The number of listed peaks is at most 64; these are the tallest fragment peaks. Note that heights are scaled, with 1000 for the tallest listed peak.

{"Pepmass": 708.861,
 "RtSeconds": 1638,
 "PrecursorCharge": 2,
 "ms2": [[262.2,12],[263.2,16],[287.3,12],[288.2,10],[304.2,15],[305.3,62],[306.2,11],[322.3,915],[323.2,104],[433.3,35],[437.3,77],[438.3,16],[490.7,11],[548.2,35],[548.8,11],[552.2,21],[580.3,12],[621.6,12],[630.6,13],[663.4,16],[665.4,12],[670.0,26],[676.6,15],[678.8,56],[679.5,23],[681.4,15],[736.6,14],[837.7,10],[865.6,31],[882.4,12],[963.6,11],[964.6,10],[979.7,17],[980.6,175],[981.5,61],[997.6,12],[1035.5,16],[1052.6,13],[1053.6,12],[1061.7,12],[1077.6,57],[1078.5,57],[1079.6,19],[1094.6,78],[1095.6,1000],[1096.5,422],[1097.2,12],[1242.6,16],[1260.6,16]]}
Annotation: b6+ at 1095.6, y2+ at 322.3, b6+ isotope at 1096.5, b5+ at 980.6, y3+ at 437.3, y2-NH3+ at 305.3, b5+ isotope at 981.5, b6-H2O+ at 1077.6, b1+ at 433.3, b4+ at 865.6, y4+ at 552.2, y3+ isotope at 438.3
Ranking:
- [+304.2054]-QFREDDFR, probability 99%
Bond coverage: 4 of 7
Protein: Serine hydroxymethyltransferase (Shmt2, A6HQW0)
Order taken from the database: F2-E4, F7-R8

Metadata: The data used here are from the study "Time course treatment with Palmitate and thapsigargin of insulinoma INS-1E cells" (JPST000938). The specimen is from Rattus rattus. Recorded for this sample: material: INS-1E insulinoma cells; strain: INS-1E. Protease: trypsin. Recorded with CID fragmentation (instrument: LTQ Orbitrap Velos). Low-resolution MS/MS; allow 0.5 m/z on fragment masses.